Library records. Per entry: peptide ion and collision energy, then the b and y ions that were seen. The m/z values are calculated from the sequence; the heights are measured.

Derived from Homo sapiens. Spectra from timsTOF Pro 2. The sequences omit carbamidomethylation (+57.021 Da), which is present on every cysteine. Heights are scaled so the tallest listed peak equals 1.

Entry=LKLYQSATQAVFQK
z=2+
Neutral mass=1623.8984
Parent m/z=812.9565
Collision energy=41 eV
|| m/z (Th) || rel_int || label ||
|| 242.186 || 0.31 || b2 ||
|| 275.171 || 0.81 || y2 ||
|| 355.270 || 0.37 || b3 ||
|| 422.240 || 0.34 || y3 ||
|| 518.334 || 0.78 || b4 ||
|| 521.308 || 1.00 || y4 ||
|| 592.345 || 0.66 || y5 ||
|| 646.392 || 0.32 || b5 ||
|| 720.404 || 0.68 || y6 ||
|| 804.461 || 0.21 || b7 ||
|| 821.452 || 0.37 || y7 ||
|| 892.489 || 0.31 || y8 ||
|| 905.509 || 0.15 || b8 ||
|| 979.521 || 0.34 || y9 ||
|| 1104.605 || 0.15 || b10 ||
|| 1107.579 || 0.79 || y10 ||
|| 1203.673 || 0.49 || b11 ||
|| 1270.643 || 0.15 || y11 ||
|| 1350.742 || 0.15 || b12 ||
|| 1383.727 || 0.44 || y12 ||
$$$$

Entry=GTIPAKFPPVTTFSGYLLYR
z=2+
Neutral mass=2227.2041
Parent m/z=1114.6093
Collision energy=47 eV
|| m/z (Th) || rel_int || label ||
|| 564.350 || 1.00 || y4 ||
|| 568.345 || 0.41 || b6 ||
|| 715.414 || 0.76 || b7 ||
|| 812.466 || 0.81 || b8 ||
|| 1416.752 || 0.17 || y12 ||
|| 1513.805 || 0.95 || y13 ||
|| 1660.873 || 0.37 || y14 ||
|| 1664.868 || 0.17 || b16 ||
$$$$

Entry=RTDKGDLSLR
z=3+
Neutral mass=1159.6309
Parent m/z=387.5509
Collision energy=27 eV
|| m/z (Th) || rel_int || label ||
|| 288.203 || 0.86 || y2 ||
|| 337.167 || 0.44 || b6^2 ||
|| 373.183 || 1.00 || b3 ||
|| 375.235 || 0.21 || y3 ||
|| 488.319 || 0.35 || y4 ||
|| 501.278 || 0.27 || b4 ||
|| 558.299 || 0.06 || b5 ||
|| 603.346 || 0.43 || y5 ||
|| 660.367 || 0.07 || y6 ||
|| 788.462 || 0.16 || y7 ||
$$$$

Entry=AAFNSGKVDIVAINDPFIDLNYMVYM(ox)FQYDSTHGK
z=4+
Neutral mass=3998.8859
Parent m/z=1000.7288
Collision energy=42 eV
|| m/z (Th) || rel_int || label ||
|| 341.193 || 0.32 || y3 ||
|| 388.208 || 1.00 || b8^2 ||
|| 442.241 || 0.22 || y4 ||
|| 502.264 || 0.36 || b10^2 ||
|| 529.273 || 0.53 || y5 ||
|| 551.798 || 0.81 || b11^2 ||
|| 587.317 || 0.39 || b12^2 ||
|| 644.300 || 0.21 || y6 ||
|| 696.798 || 0.68 || y11^2 ||
|| 746.332 || 0.42 || y12^2 ||
|| 775.410 || 0.09 || b8 ||
|| 811.853 || 0.53 || y13^2 ||
|| 890.437 || 0.50 || b9 ||
|| 1003.521 || 0.11 || b10 ||
|| 1102.589 || 0.20 || b11 ||
|| 1121.003 || 0.23 || y18^2 ||
|| 1229.526 || 0.09 || y10 ||
|| 1243.064 || 0.20 || y20^2 ||
|| 1286.710 || 0.27 || b13 ||
|| 1300.577 || 0.09 || y21^2 ||
|| 1392.589 || 0.28 || y11 ||
|| 1491.657 || 0.09 || y12 ||
$$$$

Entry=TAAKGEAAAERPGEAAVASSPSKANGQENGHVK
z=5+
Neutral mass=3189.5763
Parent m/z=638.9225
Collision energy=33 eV
|| m/z (Th) || rel_int || label ||
|| 440.262 || 0.55 || y4 ||
|| 554.305 || 1.00 || y5 ||
|| 591.305 || 0.31 || y11^2 ||
|| 683.347 || 0.15 || y6 ||
|| 705.852 || 0.71 || b15^2 ||
|| 726.863 || 0.77 || y14^2 ||
|| 741.371 || 0.60 || b16^2 ||
|| 770.379 || 0.66 || y15^2 ||
|| 771.400 || 0.66 || b9 ||
|| 805.898 || 0.75 || y16^2 ||
|| 855.432 || 0.69 || y17^2 ||
|| 868.427 || 0.48 || y8 ||
|| 1053.507 || 0.37 || y10 ||
|| 1056.543 || 0.68 || b11 ||
$$$$

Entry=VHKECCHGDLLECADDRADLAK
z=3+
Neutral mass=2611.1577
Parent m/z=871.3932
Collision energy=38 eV
|| m/z (Th) || rel_int || label ||
|| 237.135 || 0.64 || b2 ||
|| 331.234 || 0.50 || y3 ||
|| 337.203 || 0.35 || y6^2 ||
|| 365.230 || 0.82 || b3 ||
|| 446.261 || 0.85 || y4 ||
|| 494.272 || 0.50 || b4 ||
|| 562.224 || 0.53 || b9^2 ||
|| 567.764 || 0.57 || y10^2 ||
|| 618.766 || 0.78 || b10^2 ||
|| 632.285 || 0.29 || y11^2 ||
|| 654.303 || 0.15 || b5 ||
|| 673.399 || 0.72 || y6 ||
|| 675.308 || 0.85 || b11^2 ||
|| 688.827 || 0.56 || y12^2 ||
|| 739.829 || 1.00 || b12^2 ||
|| 745.369 || 0.82 || y13^2 ||
|| 788.426 || 0.76 || y7 ||
|| 814.333 || 0.15 || b6 ||
|| 831.394 || 0.32 || y15^2 ||
|| 912.877 || 0.74 || b15^2 ||
|| 970.390 || 0.15 || b16^2 ||
|| 974.490 || 0.15 || y9 ||
|| 979.938 || 0.17 || y17^2 ||
|| 1123.441 || 0.15 || b9 ||
|| 1124.475 || 0.82 || y19^2 ||
|| 1134.521 || 0.64 || y10 ||
|| 1141.473 || 0.88 || b19^2 ||
|| 1188.522 || 0.61 || y20^2 ||
|| 1233.533 || 0.96 || b21^2 ||
|| 1263.563 || 0.29 || y11 ||
|| 1489.732 || 0.62 || y13 ||
$$$$

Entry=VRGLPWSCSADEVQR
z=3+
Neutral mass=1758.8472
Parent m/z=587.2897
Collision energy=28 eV
|| m/z (Th) || rel_int || label ||
|| 262.171 || 0.58 || b5^2 ||
|| 303.178 || 0.74 || y2 ||
|| 355.211 || 0.24 || b6^2 ||
|| 398.727 || 0.40 || b7^2 ||
|| 402.246 || 0.43 || y3 ||
|| 426.282 || 1.00 || b4 ||
|| 478.742 || 0.46 || b8^2 ||
|| 482.711 || 0.63 || y8^2 ||
|| 522.258 || 0.37 || b9^2 ||
|| 526.227 || 0.20 || y9^2 ||
|| 531.289 || 0.92 || y4 ||
|| 646.315 || 0.79 || y5 ||
|| 667.793 || 0.36 || y11^2 ||
|| 679.812 || 0.35 || b12^2 ||
|| 709.414 || 0.50 || b6 ||
|| 717.353 || 0.24 || y6 ||
|| 796.446 || 0.37 || b7 ||
|| 804.385 || 0.31 || y7 ||
|| 964.415 || 0.38 || y8 ||
|| 1051.447 || 0.24 || y9 ||
|| 1114.546 || 0.08 || b10 ||
|| 1237.527 || 0.28 || y10 ||
$$$$